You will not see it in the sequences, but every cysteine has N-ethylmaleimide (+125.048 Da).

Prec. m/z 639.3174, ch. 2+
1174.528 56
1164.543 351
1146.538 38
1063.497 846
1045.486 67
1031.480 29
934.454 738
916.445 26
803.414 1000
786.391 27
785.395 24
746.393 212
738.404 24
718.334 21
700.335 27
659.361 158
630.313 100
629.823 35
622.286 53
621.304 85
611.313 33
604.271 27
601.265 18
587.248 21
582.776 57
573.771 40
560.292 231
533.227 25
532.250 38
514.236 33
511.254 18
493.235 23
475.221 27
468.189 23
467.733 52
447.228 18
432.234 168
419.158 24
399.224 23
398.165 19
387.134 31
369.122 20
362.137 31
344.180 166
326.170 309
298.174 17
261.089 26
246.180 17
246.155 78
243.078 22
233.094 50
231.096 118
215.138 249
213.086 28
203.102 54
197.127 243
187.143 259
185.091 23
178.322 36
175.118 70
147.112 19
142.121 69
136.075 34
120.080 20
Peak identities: 175.118 y1, 187.143 a2, 197.127 b2-H2O, 203.102 int(TE-CO), 213.086 int(TE-H2O), 215.138 b2, 231.096 int(TE), 233.094 int(EM-CO), 243.078 int(EM-H2O), 246.155 y2, 261.089 int(EM), 326.170 b3-H2O, 344.180 b3, 362.137 int(TEM), 419.158 int(TEMG), 432.234 y3, 447.228 a4, 467.733 y8^2+, 475.221 b4, 514.236 b5-H2O, 560.292 y4, 573.771 y10-H2O^2+, 582.776 y10^2+, 601.265 b6-H2O, 630.313 prec-H2O^2+, 659.361 y5, 700.335 b7-H2O, 746.393 y6, 786.391 y7-NH3, 803.414 y7, 916.445 y8-H2O, 934.454 y8, 1045.486 y9-H2O, 1063.497 y9, 1146.538 y10-H2O, 1164.543 y10
Candidate: ITEMGSVQWAR
Match confidence: high
Alternatives: none found
Modifications: none | Calculated mass: 1276.6234 Da | Precursor error: -2.5 ppm | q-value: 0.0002 | Residues the ladder does not order: none

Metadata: The study's record names Yarrowia lipolytica and Rhodotorula toruloides. Sample details: strain: IFO0880; material: cells; method: label-free data-dependent acquisition, Orbitrap Fusion Lumos. Protease for the digest: trypsin. Which fragmentation method? HCD.